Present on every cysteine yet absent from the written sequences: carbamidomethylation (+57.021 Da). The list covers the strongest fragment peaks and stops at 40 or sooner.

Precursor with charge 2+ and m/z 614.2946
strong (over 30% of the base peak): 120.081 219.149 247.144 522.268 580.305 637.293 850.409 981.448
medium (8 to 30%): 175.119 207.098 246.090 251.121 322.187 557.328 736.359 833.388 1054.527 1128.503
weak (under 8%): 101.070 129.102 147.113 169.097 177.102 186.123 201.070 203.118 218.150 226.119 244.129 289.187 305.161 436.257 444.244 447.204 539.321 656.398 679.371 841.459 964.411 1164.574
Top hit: VFMNVDAEFR
How sure: secure
Modifications: none; Share of listed intensity explained: 77%; Bonds covered: 8 of 9; Source protein: Cytosol aminopeptidase (S-Lap5, Q8T4F1); Location: 112-121; Order not fixed by the main ion series: A7-E8
Fragment annotation: immonium F (120.081); y8 (981.448); y7 (850.409); a2 (219.149); y5 (637.293); b2 (247.144); y4 (522.268); y6 (736.359); y2 (322.187); y9 (1128.503); y7-NH3 (833.388); int. MN (246.090); y1 (175.119); y8-NH3 (964.411); y2-NH3 (305.161)
Further peaks fit a co-eluting peptide: DKTVIVQGFGNVGSFAAK (3+, m/z 613.33): y1 (147.113); y2 (218.150); b2 (244.129); y3 (289.187); y4 (436.257); b4 (444.244); b5 (557.328); y6 (580.305); b6 (656.398); y11 (1054.527)

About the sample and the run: The sample originates from Drosophila melanogaster. Digested with trypsin. Instrument = Q Exactive.